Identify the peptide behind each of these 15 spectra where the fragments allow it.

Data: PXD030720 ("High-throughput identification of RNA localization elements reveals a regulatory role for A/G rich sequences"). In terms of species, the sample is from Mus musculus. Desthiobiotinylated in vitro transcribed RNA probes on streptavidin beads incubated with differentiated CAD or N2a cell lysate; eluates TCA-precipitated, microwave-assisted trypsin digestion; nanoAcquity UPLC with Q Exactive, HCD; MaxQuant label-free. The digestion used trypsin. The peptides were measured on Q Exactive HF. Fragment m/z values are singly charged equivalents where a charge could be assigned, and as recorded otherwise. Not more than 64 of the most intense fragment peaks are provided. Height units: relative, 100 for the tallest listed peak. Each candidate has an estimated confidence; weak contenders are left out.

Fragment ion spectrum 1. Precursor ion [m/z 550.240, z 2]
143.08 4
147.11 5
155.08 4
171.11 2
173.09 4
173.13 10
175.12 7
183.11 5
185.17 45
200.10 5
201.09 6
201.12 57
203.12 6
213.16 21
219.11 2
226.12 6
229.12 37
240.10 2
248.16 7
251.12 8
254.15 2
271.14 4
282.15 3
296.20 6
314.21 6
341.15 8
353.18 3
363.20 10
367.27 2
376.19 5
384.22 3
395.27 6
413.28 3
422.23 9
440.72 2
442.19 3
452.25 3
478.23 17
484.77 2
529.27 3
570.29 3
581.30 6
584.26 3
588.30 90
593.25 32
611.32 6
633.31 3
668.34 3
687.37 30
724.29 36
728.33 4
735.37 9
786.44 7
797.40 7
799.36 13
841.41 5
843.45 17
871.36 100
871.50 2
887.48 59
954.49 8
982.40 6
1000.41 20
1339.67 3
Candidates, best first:
- VEFMDDTSR, probability 0.99
Modified residues: none
Neutral mass: 1098.465 Da
Marked peaks: {"y1": 175.12, "a2": 201.12, "b2": 229.12, "y3": 363.20, "b3": 376.19, "y4": 478.23, "y5": 593.25, "y6": 724.29, "y7": 871.36, "y8-H2O": 982.40, "y8": 1000.41}

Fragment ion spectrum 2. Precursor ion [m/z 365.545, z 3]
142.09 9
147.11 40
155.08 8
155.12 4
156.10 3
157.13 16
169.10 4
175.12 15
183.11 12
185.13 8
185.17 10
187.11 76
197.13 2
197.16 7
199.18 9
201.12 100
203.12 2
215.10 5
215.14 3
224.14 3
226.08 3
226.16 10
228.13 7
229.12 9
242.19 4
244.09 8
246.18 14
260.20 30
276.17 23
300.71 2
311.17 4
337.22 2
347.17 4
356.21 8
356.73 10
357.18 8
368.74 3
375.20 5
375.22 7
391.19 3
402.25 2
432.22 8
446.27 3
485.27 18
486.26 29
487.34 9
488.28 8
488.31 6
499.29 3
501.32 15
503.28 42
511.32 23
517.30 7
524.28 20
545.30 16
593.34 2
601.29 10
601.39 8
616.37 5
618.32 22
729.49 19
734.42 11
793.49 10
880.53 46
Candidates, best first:
- DVSGPKPGPLK, probability 0.98
Modified residues: none
Neutral mass: 1093.613 Da
Marked peaks: {"y1": 147.11, "a2": 187.11, "b2": 215.10, "y2-H2O": 242.19, "y2": 260.20, "y7 2+": 368.74, "y5": 511.32, "y8": 793.49, "y9": 880.53}

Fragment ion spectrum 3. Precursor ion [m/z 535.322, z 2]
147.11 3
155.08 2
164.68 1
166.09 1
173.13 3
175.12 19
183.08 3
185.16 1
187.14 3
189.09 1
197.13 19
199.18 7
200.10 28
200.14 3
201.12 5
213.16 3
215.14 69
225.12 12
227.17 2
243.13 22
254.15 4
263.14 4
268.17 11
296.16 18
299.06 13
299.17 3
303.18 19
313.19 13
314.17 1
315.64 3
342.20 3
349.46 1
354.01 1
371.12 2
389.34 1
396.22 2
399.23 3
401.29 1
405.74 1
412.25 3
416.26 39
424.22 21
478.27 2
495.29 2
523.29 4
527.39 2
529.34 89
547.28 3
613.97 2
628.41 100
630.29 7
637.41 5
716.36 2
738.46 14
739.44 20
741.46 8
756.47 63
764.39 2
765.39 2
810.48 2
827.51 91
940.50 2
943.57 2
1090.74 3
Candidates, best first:
- ELAQVLLQR, probability 0.99
Modified residues: none
Neutral mass: 1068.629 Da
Marked peaks: {"y1": 175.12, "int. VL-CO": 185.16, "int. LL-CO": 199.18, "int. AQ": 200.10, "int. VL": 213.16, "a2": 215.14, "b2-H2O": 225.12, "int. LL": 227.17, "b2": 243.13, "b3-H2O": 296.16, "int. AQV": 299.17, "y2": 303.18, "int. LAQ": 313.19, "b3": 314.17, "y3-NH3": 399.23, "y7-NH3 2+": 405.74, "int. LAQV": 412.25, "y3": 416.26, "b4-H2O": 424.22, "b5-H2O": 523.29, "y4": 529.34, "y5": 628.41, "y6-NH3": 739.44, "y6": 756.47, "y7-NH3": 810.48, "y7": 827.51}

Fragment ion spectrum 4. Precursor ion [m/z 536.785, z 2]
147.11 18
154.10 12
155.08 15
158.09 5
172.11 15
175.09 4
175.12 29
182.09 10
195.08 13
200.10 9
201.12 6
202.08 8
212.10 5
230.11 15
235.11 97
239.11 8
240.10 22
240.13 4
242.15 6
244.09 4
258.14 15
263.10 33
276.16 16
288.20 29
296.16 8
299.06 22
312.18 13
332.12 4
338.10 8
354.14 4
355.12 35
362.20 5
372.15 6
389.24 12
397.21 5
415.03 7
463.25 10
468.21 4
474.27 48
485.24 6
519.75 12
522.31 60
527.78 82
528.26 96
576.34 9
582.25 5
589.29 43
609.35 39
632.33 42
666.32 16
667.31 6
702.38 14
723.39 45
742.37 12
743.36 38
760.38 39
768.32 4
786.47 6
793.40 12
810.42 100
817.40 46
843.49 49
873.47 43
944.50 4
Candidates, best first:
- QALQNELEK, probability 0.99
Modified residues: none
Neutral mass: 1071.555 Da
Marked peaks: {"y1": 147.11, "a2": 172.11, "b2-H2O": 182.09, "b2": 200.10, "y2-H2O": 258.14, "y2": 276.16, "b3-NH3": 296.16, "int. QNE-H2O": 354.14, "int. QNE": 372.15, "y3": 389.24, "int. LQNE": 485.24, "precursor-H2O 2+": 527.78, "y5": 632.33, "b6-H2O": 666.32, "b6-NH3": 667.31, "y6-H2O": 742.37, "y6-NH3": 743.36, "y6": 760.38, "y7": 873.47, "y8": 944.50}

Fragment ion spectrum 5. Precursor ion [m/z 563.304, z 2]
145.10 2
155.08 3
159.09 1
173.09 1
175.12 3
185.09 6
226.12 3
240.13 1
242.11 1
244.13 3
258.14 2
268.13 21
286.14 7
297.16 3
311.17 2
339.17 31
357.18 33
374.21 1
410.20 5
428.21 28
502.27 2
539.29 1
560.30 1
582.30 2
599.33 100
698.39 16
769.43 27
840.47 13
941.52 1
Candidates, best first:
- [Acetyl]-AATAAVPGAAAGR, probability 0.99
Modified residues: acetylation on the N-terminus
Neutral mass: 1124.593 Da
Marked peaks: {"int. AT-CO": 145.10, "int. PG": 155.08, "int. AT": 173.09, "y1": 175.12, "b2": 185.09, "int. PGA": 226.12, "int. ATA": 244.13, "a3": 258.14, "b3-H2O": 268.13, "b3": 286.14, "int. PGAA": 297.16, "b4-H2O": 339.17, "b4": 357.18, "y4": 374.21, "b5-H2O": 410.20, "b5": 428.21, "y6": 502.27, "y7-NH3": 582.30, "y7": 599.33, "y8": 698.39, "y9": 769.43, "y10": 840.47, "y11": 941.52}

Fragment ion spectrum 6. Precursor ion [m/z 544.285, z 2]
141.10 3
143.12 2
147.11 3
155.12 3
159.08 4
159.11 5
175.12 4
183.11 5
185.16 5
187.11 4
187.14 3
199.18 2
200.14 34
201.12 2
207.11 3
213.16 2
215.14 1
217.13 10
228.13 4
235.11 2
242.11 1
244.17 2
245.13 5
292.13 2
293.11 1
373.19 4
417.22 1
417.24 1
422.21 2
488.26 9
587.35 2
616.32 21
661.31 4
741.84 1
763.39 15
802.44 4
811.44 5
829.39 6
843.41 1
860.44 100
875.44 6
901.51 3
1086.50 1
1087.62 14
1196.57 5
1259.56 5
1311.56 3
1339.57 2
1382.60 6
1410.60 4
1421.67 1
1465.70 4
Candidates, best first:
- NIPFQANQR, probability 0.99
Modified residues: none
Neutral mass: 1086.555 Da
Marked peaks: {"y1": 175.12, "a2": 200.14, "int. PF-CO": 217.13, "b2": 228.13, "int. PF": 245.13, "int. PFQ": 373.19, "y3": 417.22, "y7-NH3 2+": 422.21, "y4": 488.26, "y5": 616.32, "y6": 763.39, "y7-NH3": 843.41, "y7": 860.44}

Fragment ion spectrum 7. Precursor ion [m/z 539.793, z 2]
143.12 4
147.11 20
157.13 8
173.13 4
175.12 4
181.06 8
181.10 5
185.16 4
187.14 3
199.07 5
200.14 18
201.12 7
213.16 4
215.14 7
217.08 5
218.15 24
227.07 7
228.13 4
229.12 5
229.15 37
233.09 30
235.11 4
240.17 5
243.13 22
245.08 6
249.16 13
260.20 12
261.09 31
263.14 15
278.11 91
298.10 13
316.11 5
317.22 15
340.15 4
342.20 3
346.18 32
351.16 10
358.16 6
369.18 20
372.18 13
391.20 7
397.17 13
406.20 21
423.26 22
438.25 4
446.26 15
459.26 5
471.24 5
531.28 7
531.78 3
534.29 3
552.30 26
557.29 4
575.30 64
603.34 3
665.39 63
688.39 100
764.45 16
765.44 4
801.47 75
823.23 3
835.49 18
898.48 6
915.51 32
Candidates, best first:
- YNILEEVAK, probability 0.99
Modified residues: none
Neutral mass: 1077.571 Da
Marked peaks: {"y1": 147.11, "y2-H2O": 200.14, "y2-NH3": 201.12, "int. LE-CO": 215.14, "y2": 218.15, "int. NI": 228.13, "int. EV": 229.12, "int. LE": 243.13, "b2-NH3": 261.09, "b2": 278.11, "y3": 317.22, "int. EEV-H2O": 340.15, "int. EEV": 358.16, "int. LEE": 372.18, "b3": 391.20, "y4": 446.26, "int. LEEV": 471.24, "precursor-NH3 2+": 531.28, "y5-H2O": 557.29, "y5": 575.30, "y6": 688.39, "y7": 801.47, "y8-NH3": 898.48, "y8": 915.51}

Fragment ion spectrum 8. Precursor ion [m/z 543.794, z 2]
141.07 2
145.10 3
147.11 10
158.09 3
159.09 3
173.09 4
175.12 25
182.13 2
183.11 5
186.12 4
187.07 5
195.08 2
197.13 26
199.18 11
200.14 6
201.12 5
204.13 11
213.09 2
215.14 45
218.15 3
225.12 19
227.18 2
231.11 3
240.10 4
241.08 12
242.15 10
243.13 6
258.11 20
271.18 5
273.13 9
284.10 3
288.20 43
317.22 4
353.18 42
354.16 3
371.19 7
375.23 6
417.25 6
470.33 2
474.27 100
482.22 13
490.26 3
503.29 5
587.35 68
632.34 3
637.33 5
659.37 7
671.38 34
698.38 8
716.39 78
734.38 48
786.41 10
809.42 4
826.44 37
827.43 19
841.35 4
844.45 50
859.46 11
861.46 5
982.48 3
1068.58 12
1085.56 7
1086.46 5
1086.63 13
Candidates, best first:
- ELQELGEIR, probability 0.99
Modified residues: none
Neutral mass: 1085.573 Da
Marked peaks: {"y1-NH3": 158.09, "y1": 175.12, "int. GE": 187.07, "a2": 215.14, "b2-H2O": 225.12, "int. QE-H2O": 240.10, "int. LQ": 242.15, "b2": 243.13, "int. QE": 258.11, "y2-NH3": 271.18, "y2": 288.20, "b3-H2O": 353.18, "b3-NH3": 354.16, "b3": 371.19, "y3": 417.25, "y4": 474.27, "b4-H2O": 482.22, "y5": 587.35, "y6-H2O": 698.38, "y6": 716.39, "y7-H2O": 826.44, "y7-NH3": 827.43, "y7": 844.45}

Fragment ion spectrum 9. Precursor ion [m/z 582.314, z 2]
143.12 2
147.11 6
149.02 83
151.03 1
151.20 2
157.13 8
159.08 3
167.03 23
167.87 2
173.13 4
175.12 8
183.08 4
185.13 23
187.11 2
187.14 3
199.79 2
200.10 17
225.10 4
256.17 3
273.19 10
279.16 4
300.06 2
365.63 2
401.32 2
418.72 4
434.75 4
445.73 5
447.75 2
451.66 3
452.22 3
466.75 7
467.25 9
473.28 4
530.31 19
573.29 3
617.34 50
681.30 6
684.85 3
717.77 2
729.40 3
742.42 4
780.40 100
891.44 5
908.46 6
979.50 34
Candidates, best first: none found
Neutral mass: 1162.613 Da

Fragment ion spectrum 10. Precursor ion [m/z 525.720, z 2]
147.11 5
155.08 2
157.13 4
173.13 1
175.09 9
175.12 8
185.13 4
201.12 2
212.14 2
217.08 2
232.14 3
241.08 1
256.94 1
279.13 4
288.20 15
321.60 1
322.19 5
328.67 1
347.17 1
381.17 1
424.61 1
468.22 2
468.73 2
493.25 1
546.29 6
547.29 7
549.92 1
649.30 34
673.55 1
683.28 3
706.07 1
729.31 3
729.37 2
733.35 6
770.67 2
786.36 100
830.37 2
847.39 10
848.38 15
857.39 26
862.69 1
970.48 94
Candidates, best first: not identified
Neutral mass: 1049.425 Da

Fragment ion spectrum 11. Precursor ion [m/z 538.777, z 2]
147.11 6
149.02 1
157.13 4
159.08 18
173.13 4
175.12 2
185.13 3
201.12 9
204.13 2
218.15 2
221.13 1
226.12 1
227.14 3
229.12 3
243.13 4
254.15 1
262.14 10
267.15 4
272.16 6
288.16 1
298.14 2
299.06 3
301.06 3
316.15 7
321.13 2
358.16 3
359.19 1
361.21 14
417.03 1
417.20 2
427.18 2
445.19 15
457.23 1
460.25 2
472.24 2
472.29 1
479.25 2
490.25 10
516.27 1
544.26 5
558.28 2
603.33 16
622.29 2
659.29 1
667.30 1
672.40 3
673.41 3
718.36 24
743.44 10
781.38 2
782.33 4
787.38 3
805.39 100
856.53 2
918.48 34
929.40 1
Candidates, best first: unidentified
Neutral mass: 1075.539 Da

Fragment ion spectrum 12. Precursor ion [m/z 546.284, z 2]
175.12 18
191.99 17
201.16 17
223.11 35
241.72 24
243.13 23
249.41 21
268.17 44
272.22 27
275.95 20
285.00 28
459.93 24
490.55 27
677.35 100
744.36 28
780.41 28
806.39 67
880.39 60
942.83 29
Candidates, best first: no confident match
Neutral mass: 1090.553 Da

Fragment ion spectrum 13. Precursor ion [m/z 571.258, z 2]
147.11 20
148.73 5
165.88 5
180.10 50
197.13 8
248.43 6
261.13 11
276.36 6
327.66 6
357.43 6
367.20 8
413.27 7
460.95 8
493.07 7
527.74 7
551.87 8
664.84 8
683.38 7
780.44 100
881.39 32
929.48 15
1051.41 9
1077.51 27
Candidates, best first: no peptide assigned
Neutral mass: 1140.501 Da

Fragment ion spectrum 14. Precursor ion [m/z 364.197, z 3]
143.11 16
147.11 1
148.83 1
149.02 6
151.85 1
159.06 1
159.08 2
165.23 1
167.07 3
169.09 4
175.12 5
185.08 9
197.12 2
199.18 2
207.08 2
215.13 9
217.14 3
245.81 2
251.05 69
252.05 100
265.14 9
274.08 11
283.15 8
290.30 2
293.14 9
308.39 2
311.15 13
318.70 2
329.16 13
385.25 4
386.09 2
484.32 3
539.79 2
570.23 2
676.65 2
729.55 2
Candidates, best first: unidentified
Neutral mass: 1089.569 Da

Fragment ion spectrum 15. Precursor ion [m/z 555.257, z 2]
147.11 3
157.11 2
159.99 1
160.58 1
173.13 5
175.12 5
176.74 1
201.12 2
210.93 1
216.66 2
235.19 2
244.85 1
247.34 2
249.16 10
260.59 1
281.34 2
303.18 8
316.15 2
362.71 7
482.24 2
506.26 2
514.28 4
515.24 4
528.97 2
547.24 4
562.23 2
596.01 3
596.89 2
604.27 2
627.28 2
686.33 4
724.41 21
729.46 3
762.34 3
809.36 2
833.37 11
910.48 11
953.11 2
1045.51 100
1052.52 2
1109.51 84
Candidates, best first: not identified
Neutral mass: 1108.499 Da